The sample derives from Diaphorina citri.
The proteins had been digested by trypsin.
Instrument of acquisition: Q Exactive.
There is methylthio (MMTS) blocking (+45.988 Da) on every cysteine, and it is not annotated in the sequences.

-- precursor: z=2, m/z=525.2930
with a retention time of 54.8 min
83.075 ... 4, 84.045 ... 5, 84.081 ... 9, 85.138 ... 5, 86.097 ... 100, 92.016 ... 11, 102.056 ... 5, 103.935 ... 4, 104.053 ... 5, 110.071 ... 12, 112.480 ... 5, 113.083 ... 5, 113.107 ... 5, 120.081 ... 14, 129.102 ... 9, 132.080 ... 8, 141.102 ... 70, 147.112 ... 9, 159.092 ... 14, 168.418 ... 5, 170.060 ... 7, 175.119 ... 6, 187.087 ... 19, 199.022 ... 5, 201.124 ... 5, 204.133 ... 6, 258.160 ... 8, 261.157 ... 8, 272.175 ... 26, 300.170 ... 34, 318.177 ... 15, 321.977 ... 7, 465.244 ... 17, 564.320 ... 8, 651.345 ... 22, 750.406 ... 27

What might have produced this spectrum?
LWVSVFGGGK
Posterior probability: 99%
Next best: none

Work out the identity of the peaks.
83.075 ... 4 unassigned, 84.045 ... 5 unassigned, 84.081 ... 9 Imm-K-NH3, 85.138 ... 5 unassigned, 86.097 ... 100 Imm-L/I, 92.016 ... 11 unassigned, 102.056 ... 5 unassigned, 103.935 ... 4 unassigned, 104.053 ... 5 unassigned, 110.071 ... 12 unassigned, 112.480 ... 5 unassigned, 113.083 ... 5 unassigned, 113.107 ... 5 unassigned, 120.081 ... 14 Imm-F, 129.102 ... 9 y1-H2O, 132.080 ... 8 unassigned, 141.102 ... 70 unassigned, 147.112 ... 9 y1, 159.092 ... 14 Imm-W, 168.418 ... 5 unassigned, 170.060 ... 7 unassigned, 175.119 ... 6 unassigned, 187.087 ... 19 unassigned, 199.022 ... 5 unassigned, 201.124 ... 5 unassigned, 204.133 ... 6 y2, 258.160 ... 8 unassigned, 261.157 ... 8 y3, 272.175 ... 26 a2, 300.170 ... 34 b2, 318.177 ... 15 y4, 321.977 ... 7 unassigned, 465.244 ... 17 y5, 564.320 ... 8 unassigned, 651.345 ... 22 y7, 750.406 ... 27 y8